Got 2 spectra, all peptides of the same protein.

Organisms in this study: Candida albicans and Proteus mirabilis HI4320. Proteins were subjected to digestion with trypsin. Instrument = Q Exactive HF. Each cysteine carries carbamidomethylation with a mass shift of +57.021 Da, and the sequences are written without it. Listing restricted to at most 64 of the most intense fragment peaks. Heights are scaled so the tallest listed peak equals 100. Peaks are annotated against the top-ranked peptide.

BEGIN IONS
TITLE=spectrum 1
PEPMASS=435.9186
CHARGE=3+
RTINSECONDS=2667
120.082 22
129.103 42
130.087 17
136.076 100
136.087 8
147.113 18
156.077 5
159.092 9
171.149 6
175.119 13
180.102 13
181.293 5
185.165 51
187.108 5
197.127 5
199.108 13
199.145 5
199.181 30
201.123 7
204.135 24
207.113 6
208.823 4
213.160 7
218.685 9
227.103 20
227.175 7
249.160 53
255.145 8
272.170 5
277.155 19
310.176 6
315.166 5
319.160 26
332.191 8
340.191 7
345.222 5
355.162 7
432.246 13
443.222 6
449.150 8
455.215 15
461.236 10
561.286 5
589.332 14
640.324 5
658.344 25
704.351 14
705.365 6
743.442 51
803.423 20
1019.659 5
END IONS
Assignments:
y1 147.113
y3 332.191
y4 461.236
y5 589.332
y6 704.351
y7 803.423
b2 277.155
y1-H2O 129.103
y1-NH3 130.087
y2-NH3 201.123
y3-NH3 315.166
y4-H2O 443.222
a2 249.160
Y immonium 136.076
Leading candidate: LYLIVDKENAK
Match confidence: 0.99
Not ruled out: none in contention

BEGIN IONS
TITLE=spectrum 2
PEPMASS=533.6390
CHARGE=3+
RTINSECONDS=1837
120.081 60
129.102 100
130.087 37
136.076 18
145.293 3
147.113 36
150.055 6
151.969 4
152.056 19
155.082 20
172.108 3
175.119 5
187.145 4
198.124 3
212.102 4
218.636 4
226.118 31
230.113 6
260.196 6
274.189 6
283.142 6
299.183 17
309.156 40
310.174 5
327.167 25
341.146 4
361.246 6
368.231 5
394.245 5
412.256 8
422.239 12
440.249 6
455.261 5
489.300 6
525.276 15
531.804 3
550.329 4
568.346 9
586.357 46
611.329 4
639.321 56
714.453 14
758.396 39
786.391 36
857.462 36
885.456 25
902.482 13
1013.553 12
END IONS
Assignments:
y1 147.113
y2 260.196
y3 361.246
y5 489.300
y6 586.357
y7 714.453
b3 299.183
b5 525.276
b6 639.321
b7 786.391
b8 885.456
b9 1013.553
y1-H2O 129.102
y1-NH3 130.087
y6-H2O 568.346
b12-NH3++ 611.329
a7 758.396
a8 857.462
internal PG 155.082
internal GAT-H2O 212.102
internal PGA 226.118
internal GAT 230.113
internal PGAT 327.167
internal PEN 341.146
internal PGATI 440.249
F immonium 120.081
Leading candidate: AARPENFVKPGATIK
Match confidence: 0.99
Not ruled out: none in contention

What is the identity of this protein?
Spermidine N(1)-acetyltransferase (speG, B4EY91, Proteus mirabilis).

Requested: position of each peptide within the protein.
LYLIVDKENAK (123-133), AARPENFVKPGATIK (179-193).

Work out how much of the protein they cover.
Sequence coverage is 13% (26 of 196 residues).